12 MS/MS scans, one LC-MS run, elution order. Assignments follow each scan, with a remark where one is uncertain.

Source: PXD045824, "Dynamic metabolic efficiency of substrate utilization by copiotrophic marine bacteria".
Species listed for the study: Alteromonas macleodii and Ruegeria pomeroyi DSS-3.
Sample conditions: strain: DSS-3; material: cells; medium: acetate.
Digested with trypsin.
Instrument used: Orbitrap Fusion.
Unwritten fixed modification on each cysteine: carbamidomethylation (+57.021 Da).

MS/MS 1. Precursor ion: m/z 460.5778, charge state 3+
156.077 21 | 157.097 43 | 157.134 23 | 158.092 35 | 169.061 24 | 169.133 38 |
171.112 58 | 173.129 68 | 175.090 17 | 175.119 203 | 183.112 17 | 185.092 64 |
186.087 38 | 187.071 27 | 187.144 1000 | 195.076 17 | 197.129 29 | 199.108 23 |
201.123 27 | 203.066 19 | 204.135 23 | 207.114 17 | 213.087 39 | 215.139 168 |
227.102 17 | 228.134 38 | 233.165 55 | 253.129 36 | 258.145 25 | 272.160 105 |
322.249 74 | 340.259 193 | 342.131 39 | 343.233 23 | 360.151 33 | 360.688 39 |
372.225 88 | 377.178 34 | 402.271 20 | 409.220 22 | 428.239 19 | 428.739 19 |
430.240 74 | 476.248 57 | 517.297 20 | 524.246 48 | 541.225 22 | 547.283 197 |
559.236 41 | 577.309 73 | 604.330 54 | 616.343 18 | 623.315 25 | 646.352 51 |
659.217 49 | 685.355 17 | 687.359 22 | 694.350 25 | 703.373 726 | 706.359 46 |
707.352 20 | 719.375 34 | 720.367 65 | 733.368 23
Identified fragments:
204.135  y2 +GK
372.225  y4 +PA
687.359  y7 +SDI
171.112  b2 +VA
258.145  b3 +S
Leading candidate: VASPPPGSSDIPAGK 0.90
Another precursor seems to contribute: TIGVAVSDR/2 at m/z 459.25, with y1 175.119, b2 215.139, b3 272.160, y3 377.178, y4 476.248, y5 547.283, y6 646.352, y7 703.373

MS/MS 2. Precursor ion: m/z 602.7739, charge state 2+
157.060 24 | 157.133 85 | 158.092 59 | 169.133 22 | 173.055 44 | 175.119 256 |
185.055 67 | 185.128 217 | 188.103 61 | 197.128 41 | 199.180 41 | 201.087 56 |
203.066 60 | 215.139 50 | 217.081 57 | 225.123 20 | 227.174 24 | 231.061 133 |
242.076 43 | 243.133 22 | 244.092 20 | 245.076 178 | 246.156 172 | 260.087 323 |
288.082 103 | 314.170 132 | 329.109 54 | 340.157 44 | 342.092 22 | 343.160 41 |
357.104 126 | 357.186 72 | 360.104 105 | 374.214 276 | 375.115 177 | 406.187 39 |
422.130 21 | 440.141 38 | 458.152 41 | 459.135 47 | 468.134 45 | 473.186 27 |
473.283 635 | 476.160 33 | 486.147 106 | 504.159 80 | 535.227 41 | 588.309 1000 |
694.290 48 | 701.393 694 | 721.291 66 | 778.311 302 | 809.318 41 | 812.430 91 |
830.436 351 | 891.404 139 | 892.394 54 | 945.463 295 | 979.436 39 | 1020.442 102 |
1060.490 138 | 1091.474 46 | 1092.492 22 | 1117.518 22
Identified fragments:
175.119  y1 +R
246.156  y2 +A
374.214  y3 +Q
473.283  y4 +V
588.309  y5 +D
701.393  y6 +L
830.436  y7 +E
945.463  y8 +D
1060.490  y9 +D
1117.518  y10 +G
260.087  b3 +SGD
375.115  b4 +D
504.159  b5 +E
158.092  y1-NH3
357.186  y3-NH3
812.430  y7-H2O
242.076  b3-H2O
357.104  b4-H2O
486.147  b5-H2O
476.160  a5
173.055  internal-GD
203.066  internal-DD-CO
215.139  internal-EL-CO
217.081  internal-DE-CO
225.123  internal-EL-H2O
231.061  internal-DD
243.133  internal-EL
245.076  internal-DE
288.082  internal-GDD
342.092  internal-DDE-H2O
343.160  internal-DVQ
360.104  internal-DDE
473.186  internal-DDEL
Leading candidate: SGDDELDVQAR 0.99
Another precursor seems to contribute: IAELGGEEACR/2 at m/z 602.78, with b2 185.128, b3 314.170, y3 406.187, y4 535.227, y6 721.291, y7 778.311, y8 891.404, y9 1020.442, y10 1091.474

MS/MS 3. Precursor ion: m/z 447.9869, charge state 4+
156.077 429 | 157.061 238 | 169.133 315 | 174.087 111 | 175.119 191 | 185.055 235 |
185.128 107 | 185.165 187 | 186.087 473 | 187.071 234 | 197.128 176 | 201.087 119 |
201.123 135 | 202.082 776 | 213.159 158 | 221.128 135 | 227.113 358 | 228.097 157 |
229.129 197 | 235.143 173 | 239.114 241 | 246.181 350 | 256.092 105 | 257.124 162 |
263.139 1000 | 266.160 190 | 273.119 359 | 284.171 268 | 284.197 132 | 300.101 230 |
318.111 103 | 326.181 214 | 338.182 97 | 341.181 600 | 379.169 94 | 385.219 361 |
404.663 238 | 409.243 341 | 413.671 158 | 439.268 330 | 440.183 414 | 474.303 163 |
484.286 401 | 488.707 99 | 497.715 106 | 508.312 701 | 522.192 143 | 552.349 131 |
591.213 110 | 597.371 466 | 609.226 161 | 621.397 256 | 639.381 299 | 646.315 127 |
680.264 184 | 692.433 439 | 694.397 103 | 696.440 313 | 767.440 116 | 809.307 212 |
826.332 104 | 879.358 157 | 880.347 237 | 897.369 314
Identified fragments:
284.171  y2 +HK
385.219  y3 +T
484.286  y4 +V
597.371  y5 +I
696.440  y6 +V
826.332  b8
413.671  b8^2
897.369  b9 +A
497.715  b10^2 +P
266.160  y2-H2O
522.192  b5-NH3
609.226  b6-NH3
680.264  b7-NH3
809.307  b8-NH3
404.663  b8-H2O^2
879.358  b9-H2O
880.347  b9-NH3
440.183  b9-H2O^2
488.707  b10-H2O^2
338.182  internal-VTH
Leading candidate: QTGHDSAEAPVVIVTHK 0.99
Another precursor seems to contribute: SNAIVYVK/2 at m/z 447.26, with b2 202.082, y2 246.181, b3 273.119, y3 409.243, y4 508.312, y5 621.397, y6 692.433

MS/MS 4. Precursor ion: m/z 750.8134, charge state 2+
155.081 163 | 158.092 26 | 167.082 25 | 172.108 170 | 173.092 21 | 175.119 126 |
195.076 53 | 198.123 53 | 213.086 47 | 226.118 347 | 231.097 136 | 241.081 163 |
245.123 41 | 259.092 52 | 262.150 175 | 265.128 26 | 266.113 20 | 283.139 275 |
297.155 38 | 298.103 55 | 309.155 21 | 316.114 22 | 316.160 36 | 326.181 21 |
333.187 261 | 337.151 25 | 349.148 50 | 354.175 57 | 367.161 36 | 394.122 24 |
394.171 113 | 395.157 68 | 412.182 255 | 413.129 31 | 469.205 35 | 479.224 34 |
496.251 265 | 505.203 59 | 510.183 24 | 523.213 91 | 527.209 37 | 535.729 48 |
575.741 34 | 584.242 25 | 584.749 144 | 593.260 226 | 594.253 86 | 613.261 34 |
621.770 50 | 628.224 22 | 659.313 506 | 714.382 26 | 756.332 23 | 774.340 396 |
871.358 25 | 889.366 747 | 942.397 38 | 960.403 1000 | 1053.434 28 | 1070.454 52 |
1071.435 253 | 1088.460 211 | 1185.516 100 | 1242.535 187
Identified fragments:
175.119  y1 +R
262.150  y2 +S
333.187  y3 +A
496.251  y4 +Y
659.313  y5 +Y
774.340  y6 +D
889.366  y7 +D
960.403  y8 +A
1088.460  y9 +Q
1185.516  y10 +P
593.260  y10^2
1242.535  y11 +G
621.770  y11^2
259.092  b2 +EE
316.114  b3 +G
158.092  y1-NH3
245.123  y2-NH3
316.160  y3-NH3
479.224  y4-NH3
756.332  y6-H2O
871.358  y7-H2O
942.397  y8-H2O
1070.454  y9-H2O
1071.435  y9-NH3
535.729  y9-H2O^2
584.749  y10-NH3^2
613.261  y11-NH3^2
241.081  b2-H2O
298.103  b3-H2O
395.157  b4-H2O
523.213  b5-H2O
594.253  b6-H2O
231.097  a2
155.081  internal-GP
198.123  internal-PQ-CO
226.118  internal-PQ
283.139  internal-GPQ
297.155  internal-PQA
354.175  internal-GPQA
394.122  internal-DDY
412.182  internal-EGPQ
527.209  internal-PQADD
Leading candidate: EEGPQADDYYASR 0.99

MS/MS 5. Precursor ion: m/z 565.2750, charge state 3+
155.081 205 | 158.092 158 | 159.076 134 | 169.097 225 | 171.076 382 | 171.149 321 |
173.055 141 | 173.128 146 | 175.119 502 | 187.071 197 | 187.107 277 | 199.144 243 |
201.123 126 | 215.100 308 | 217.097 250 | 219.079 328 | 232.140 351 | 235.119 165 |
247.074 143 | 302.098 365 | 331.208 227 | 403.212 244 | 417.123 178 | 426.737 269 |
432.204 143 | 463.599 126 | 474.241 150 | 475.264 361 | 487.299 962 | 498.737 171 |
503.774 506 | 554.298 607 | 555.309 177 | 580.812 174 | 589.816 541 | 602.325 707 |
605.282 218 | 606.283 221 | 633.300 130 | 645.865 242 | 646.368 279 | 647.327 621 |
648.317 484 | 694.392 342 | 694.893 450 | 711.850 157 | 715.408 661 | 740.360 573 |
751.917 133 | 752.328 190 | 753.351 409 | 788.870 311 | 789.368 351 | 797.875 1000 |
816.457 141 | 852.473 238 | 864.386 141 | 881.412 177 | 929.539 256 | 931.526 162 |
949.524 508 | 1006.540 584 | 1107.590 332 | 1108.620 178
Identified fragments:
175.119  y1 +R
648.317  y6
498.737  y9^2 +PNH
158.092  y1-NH3
881.412  y8-H2O
Leading candidate: (-17.03)-QGM(+15.99)IVVAPNHPGTMSR 0.60

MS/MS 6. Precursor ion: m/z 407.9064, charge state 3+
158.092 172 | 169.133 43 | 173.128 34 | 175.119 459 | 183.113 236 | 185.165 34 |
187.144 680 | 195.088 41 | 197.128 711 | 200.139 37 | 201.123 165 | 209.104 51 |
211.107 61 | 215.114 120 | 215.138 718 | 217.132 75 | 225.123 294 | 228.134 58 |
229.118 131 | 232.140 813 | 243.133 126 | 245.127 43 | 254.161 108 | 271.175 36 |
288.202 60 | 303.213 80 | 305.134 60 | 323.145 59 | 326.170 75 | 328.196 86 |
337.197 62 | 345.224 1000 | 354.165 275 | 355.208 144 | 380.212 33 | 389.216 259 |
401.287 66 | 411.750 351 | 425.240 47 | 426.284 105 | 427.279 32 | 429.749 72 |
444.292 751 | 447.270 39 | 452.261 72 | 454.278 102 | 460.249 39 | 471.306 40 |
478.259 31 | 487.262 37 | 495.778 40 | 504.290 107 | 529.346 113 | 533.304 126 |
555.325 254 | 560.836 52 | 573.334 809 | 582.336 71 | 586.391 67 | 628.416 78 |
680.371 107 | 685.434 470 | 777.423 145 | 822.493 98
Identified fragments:
175.119  y1 +R
288.202  y2 +I
401.287  y3 +L
529.346  y4 +Q
628.416  y5 +V
685.434  y6 +G
822.493  y7 +H
411.750  y7^2
447.270  y8^2 +A
504.290  y9^2 +N
560.836  y10^2 +L
215.138  b2 +TL
158.092  y1-NH3
271.175  y2-NH3
495.778  y9-NH3^2
197.128  b2-H2O
187.144  a2
323.145  internal-NAH
Leading candidate: TLNAHGVQLIR 0.99

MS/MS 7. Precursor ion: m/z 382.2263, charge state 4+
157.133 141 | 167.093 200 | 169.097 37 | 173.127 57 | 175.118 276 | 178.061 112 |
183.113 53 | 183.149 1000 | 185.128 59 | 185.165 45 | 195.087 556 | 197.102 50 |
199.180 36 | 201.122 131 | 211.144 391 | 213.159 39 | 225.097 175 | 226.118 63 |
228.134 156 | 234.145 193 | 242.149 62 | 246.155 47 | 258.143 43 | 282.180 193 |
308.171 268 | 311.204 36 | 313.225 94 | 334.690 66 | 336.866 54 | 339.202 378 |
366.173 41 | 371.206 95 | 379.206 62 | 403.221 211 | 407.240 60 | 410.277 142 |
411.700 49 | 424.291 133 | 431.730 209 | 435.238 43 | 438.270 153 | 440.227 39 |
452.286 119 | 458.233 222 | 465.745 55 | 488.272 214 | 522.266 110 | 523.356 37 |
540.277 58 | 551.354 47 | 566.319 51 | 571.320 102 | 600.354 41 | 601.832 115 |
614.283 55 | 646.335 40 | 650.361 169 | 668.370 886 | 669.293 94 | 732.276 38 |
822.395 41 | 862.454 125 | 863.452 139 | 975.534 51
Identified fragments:
234.145  y2 +SK
371.206  y3 +H
458.233  y4 +S
571.320  y5 +I
668.370  y6 +P
334.690  y6^2
403.221  y7^2 +H
862.454  y8 +G
431.730  y8^2
975.534  y9 +I
488.272  y9^2
566.319  y11^2 +GV
601.832  y12^2 +A
211.144  b2 +IP
452.286  b5 +LAG
551.354  b6 +V
440.227  y4-H2O
650.361  y6-H2O
183.149  a2
424.291  a5
523.356  a6
157.133  internal-LA-CO
167.093  internal-GH-CO
173.127  internal-IS-CO
183.113  internal-IS-H2O
185.128  internal-LA
185.165  internal-VI-CO
195.087  internal-GH
197.102  internal-SH-CO
201.122  internal-IS
213.159  internal-VI
225.097  internal-SH
228.134  internal-AGV
242.149  internal-LAG
282.180  internal-PLA
308.171  internal-IGH
339.202  internal-PLAG
407.240  internal-VIGH
435.238  internal-HPIS
438.270  internal-PLAGV
522.266  internal-PISHS
863.452  y8+i
Leading candidate: IPLAGVIGHPISHSK 0.99

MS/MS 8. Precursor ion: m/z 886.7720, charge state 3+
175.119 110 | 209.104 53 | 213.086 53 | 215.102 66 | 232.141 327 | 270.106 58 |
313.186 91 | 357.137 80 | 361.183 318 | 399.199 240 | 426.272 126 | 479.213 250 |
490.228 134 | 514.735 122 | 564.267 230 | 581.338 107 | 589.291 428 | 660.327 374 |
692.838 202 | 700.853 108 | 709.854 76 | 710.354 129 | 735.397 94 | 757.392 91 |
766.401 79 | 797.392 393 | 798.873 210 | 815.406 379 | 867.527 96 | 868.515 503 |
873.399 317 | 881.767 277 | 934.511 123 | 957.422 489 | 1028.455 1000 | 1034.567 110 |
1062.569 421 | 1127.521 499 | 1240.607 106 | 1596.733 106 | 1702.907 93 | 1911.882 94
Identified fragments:
175.119  y1 +R
232.141  y2 +G
361.183  y3 +E
490.228  y4 +E
589.291  y5 +V
660.327  y6 +A
797.392  y7 +H
399.199  y7^2
957.422  y8 +C
479.213  y8^2
1028.455  y9 +A
514.735  y9^2
1127.521  y10 +V
564.267  y10^2
1240.607  y11 +L
692.838  y13^2 +GS
1596.733  y15 +PD
798.873  y15^2
815.406  y22^3
215.102  b2 +VD
581.338  b5 +LPR
934.511  b8 +PQQ
1062.569  b9 +Q
709.854  b13^2
766.401  b14^2 +L
700.853  b13-H2O^2
757.392  b14-H2O^2
209.104  internal-HA
213.086  internal-PD
270.106  internal-PDG
357.137  internal-PDGS
710.354  b13^2+i
Leading candidate: VDLPRPQQQPDGSLVACHAVEEGR 0.99

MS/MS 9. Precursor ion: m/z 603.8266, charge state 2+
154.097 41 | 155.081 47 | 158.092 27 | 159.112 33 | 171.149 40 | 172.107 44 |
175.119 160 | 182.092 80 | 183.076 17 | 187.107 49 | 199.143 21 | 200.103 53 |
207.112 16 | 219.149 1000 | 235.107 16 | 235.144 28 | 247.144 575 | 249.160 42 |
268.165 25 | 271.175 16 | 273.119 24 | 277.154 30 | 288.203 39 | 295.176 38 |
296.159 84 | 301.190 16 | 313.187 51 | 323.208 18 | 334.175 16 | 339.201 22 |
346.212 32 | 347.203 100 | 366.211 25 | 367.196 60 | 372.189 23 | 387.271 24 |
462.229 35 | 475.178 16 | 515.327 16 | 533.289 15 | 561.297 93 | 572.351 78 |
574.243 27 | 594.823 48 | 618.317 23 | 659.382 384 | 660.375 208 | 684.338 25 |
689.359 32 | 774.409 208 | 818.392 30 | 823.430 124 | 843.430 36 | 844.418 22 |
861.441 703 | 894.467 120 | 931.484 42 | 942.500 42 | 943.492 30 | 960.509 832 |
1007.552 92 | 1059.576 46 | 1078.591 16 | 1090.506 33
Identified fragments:
175.119  y1 +R
288.203  y2 +L
387.271  y3 +V
515.327  y4 +Q
572.351  y5 +G
659.382  y6 +S
774.409  y7 +D
861.441  y8 +S
960.509  y9 +V
1059.576  y10 +V
247.144  b2 +FV
346.212  b3 +V
158.092  y1-NH3
271.175  y2-NH3
843.430  y8-H2O
844.418  y8-NH3
942.500  y9-H2O
219.149  a2
594.823  precursor-H2O^2
159.112  internal-VS-CO
171.149  internal-VV-CO
187.107  internal-VS
199.143  internal-VV
273.119  internal-SGQ
372.189  internal-SGQV
Leading candidate: FVVSDSGQVLR 0.99
Another precursor seems to contribute: QALAYVVDTAR/2 at m/z 603.83, with b2 200.103, b3 313.187, y3 347.203, y4 462.229, y5 561.297, y7 823.430, y8 894.467, y9 1007.552, y10 1078.591

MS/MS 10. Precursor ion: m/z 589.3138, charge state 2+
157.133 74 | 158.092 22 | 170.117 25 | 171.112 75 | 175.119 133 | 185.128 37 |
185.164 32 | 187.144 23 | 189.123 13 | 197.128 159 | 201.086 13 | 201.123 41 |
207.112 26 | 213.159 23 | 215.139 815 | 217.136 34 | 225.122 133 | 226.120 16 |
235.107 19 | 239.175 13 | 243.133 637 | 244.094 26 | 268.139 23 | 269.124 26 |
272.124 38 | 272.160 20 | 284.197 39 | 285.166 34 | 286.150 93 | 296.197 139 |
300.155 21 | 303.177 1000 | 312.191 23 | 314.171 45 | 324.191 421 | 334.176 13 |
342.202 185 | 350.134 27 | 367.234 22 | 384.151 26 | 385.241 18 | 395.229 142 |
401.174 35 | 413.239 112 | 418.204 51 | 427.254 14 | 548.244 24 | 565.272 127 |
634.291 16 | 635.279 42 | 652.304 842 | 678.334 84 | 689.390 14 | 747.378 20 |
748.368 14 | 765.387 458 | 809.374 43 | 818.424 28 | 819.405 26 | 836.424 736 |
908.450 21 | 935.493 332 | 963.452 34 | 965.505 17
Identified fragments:
175.119  y1 +R
303.177  y2 +Q
418.204  y3 +D
565.272  y4 +F
652.304  y5 +S
765.387  y6 +I
836.424  y7 +A
935.493  y8 +V
243.133  b2 +EL
342.202  b3 +V
413.239  b4 +A
158.092  y1-NH3
285.166  y2-H2O
286.150  y2-NH3
401.174  y3-NH3
548.244  y4-NH3
634.291  y5-H2O
635.279  y5-NH3
747.378  y6-H2O
748.368  y6-NH3
819.405  y7-NH3
225.122  b2-H2O
324.191  b3-H2O
395.229  b4-H2O
215.139  a2
385.241  a4
157.133  internal-AI-CO
171.112  internal-VA
185.128  internal-AI
185.164  internal-LV-CO
201.123  internal-IS
207.112  internal-SF-CO
213.159  internal-LV
235.107  internal-SF
244.094  internal-DQ
272.160  internal-AIS
284.197  internal-LVA
350.134  internal-SFD
Leading candidate: ELVAISFDQR 0.99

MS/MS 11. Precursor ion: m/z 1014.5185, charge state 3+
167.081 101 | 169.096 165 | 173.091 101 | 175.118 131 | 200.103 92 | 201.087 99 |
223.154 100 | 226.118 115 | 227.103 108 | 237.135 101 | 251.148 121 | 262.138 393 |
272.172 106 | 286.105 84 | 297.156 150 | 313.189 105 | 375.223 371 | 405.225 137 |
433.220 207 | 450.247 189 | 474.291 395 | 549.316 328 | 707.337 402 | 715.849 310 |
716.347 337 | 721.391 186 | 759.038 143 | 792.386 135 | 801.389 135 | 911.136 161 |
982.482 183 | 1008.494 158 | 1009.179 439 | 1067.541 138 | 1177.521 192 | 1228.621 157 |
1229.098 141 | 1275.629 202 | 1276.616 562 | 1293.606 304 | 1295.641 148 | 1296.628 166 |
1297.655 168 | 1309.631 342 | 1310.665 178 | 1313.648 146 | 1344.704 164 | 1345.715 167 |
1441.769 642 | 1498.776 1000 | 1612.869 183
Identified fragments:
262.138  y2 +DK
375.223  y3 +I
474.291  y4 +V
1344.704  y12
1441.769  y13 +P
721.391  y13^2
1498.776  y14 +G
200.103  b2 +QA
313.189  b3 +L
450.247  b4 +H
549.316  b5 +V
1293.606  b12
715.849  b13^2 +H
433.220  b4-NH3
1177.521  b11-NH3
1275.629  b12-H2O
1276.616  b12-NH3
707.337  b13-NH3^2
792.386  b15-NH3^2
169.096  internal-PA
173.091  internal-EA-CO
201.087  internal-EA
223.154  internal-LH-CO
237.135  internal-HV
251.148  internal-LH
405.225  internal-HIGP
716.347  b13^2+i
1345.715  y12+i
Leading candidate: QALHVQMADEAVHIGPPPANQSYIVIDK 0.90

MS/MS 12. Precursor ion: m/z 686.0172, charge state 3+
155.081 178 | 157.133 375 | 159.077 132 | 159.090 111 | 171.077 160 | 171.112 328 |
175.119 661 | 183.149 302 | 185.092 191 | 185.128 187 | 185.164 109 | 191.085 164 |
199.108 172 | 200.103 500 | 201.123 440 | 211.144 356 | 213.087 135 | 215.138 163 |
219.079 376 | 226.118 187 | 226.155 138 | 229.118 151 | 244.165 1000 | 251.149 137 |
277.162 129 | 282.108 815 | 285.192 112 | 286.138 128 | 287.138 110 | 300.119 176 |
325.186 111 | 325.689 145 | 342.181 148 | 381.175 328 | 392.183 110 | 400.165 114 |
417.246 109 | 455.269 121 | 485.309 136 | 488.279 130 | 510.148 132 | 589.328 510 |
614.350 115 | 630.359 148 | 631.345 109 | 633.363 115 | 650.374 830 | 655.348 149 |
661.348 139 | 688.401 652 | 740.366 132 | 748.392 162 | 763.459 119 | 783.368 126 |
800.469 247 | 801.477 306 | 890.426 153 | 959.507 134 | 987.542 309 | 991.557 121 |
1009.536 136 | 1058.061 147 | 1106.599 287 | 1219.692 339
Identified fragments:
244.165  y2 +PK
485.309  y5 +AGL
614.350  y6 +E
890.426  y8 +M(+15.99)E
213.087  b2 +DP
300.119  b3 +S
740.366  b7
226.155  y2-H2O
282.108  b3-H2O
381.175  b4-H2O
185.092  a2
455.269  internal-PLML
655.348  internal-PLMLAE
Leading candidate: DPSVPLMLAELM(+15.99)EEAGLPK 0.90
Another precursor seems to contribute: AGALSMVPTTSSATHLIDEVLPHLAGR/4 at m/z 686.87, with y1 175.119, b3 200.103, y6 650.374, y7 763.459, y10 1106.599